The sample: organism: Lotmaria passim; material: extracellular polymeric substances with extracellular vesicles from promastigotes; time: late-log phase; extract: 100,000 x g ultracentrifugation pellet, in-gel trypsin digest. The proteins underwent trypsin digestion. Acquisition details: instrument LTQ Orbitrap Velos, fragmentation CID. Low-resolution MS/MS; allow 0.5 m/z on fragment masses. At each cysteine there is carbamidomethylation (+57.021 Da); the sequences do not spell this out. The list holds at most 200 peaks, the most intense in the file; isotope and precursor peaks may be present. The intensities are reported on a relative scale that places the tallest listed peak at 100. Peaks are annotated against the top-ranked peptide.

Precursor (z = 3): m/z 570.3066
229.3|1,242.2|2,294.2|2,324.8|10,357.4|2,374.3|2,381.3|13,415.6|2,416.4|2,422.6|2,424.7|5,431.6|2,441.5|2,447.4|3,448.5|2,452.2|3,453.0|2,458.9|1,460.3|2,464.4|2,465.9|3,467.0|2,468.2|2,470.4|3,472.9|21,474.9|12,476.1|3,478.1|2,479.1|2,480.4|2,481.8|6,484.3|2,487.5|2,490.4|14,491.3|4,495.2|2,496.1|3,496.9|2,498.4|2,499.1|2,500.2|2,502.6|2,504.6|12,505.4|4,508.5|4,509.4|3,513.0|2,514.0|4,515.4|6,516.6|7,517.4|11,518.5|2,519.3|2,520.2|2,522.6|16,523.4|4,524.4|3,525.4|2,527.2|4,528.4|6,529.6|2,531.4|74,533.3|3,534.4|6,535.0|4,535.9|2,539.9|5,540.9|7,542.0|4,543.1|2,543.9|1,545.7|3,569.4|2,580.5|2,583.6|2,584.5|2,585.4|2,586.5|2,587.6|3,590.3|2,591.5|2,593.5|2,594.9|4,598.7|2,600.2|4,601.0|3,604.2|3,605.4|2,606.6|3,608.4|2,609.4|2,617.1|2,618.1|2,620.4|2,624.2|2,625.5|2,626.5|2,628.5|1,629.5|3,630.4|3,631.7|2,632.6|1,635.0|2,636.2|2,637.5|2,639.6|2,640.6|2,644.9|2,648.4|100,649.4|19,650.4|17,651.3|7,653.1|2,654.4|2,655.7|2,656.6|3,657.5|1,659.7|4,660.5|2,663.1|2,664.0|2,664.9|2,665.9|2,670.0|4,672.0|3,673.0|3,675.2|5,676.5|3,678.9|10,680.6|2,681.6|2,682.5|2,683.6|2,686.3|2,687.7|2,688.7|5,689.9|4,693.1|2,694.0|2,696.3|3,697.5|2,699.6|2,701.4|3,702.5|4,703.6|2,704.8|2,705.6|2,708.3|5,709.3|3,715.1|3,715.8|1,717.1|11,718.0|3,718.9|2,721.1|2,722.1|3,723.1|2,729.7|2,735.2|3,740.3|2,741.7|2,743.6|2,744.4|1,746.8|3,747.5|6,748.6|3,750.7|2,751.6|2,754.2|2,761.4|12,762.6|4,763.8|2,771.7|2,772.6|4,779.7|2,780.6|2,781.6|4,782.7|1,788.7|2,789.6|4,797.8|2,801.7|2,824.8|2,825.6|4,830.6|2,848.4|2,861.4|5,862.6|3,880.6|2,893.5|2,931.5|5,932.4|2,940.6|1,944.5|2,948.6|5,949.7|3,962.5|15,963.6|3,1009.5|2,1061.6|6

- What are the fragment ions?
  294.2 -> y2, 381.3 -> y3, 452.2 -> y4, 747.5 -> y7, 948.6 -> y9, 474.9 -> y9^2, 761.4 -> b6, 848.4 -> b7, 962.5 -> b8, 472.9 -> b8-18^2, 324.8 -> b5^2 or y6^2, 531.4 -> y10^2 or b9^2, 648.4 -> y6 or b5, 748.6 -> y7 iso1, 762.6 -> b6 iso1, 949.7 -> y9 iso1, 963.6 -> b8 iso1

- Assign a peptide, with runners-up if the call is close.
  HFYTVISNVPVASFK
P(correct): 99%

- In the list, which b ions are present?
  b6, b7 and b8.